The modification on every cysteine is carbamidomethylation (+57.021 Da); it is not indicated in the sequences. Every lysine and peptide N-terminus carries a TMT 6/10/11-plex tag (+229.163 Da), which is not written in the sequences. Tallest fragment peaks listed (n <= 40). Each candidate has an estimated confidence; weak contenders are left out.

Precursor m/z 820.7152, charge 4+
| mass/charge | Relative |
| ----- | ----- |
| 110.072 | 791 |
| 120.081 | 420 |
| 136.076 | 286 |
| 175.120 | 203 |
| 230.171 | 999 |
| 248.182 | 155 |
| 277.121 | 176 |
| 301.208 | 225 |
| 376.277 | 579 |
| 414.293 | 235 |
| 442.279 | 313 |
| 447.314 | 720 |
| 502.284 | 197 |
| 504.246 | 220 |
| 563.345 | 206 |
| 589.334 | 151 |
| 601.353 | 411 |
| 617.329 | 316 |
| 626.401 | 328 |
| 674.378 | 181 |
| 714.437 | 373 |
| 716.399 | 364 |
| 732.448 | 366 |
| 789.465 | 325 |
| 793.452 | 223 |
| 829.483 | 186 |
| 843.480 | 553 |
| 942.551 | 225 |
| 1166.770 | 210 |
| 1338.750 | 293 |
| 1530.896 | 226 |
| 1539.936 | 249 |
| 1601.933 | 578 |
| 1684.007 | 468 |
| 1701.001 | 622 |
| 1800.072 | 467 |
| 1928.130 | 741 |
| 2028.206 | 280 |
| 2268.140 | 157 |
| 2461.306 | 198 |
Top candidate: SGQVLEVSGSKAVVQVFEGTSGIDAK
Conf.: almost certain, 99%
Molecular formula: C136[13C]12H246N33[15N]3O46; Calculated monoisotopic mass: 3278.8331 Da; Error: -0.4 ppm; Explained intensity: 55%; Bonds covered: 13 of 25; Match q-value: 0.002; Taxon: Homo sapiens; Observed mass: 3278.832 Da; Stretches of unproven order: S1-Q3, S8-K11, V16-S21, G22-D24
Labelled peaks:
| m/z | ion |
|---|---|
| 120.081 | F immonium |
| 230.171 | intact tag |
| 277.121 | FE internal |
| 376.277 | y1 |
| 447.314 | y2 |
| 502.284 | b3 |
| 504.246 | QVFE internal |
| 601.353 | b4 |
| 714.437 | b5 |
| 732.448 | y5 |
| 843.480 | b6 |
| 942.551 | b7 |
| 1530.896 | b11 |
| 1601.933 | b12 |
| 1701.001 | b13 |
| 1800.072 | b14 |
| 1928.130 | b15 |

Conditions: Origin (species): Homo sapiens. Sample details: strain: iPSC line with NKX2-1 GFP and SFTPC tdTomato reporters; material: iPSC-derived alveolar epithelial type 2 cells; genotype: doxycycline-inducible KRAS G12D in AAVS1; extract: whole proteome; tmt mix: doxycycline vs vehicle. Proteins were digested with trypsin. Instrument for these spectra: Q Exactive HF-X. Multiply charged fragments may be listed at their singly charged m/z, since the data were charge-deconvoluted.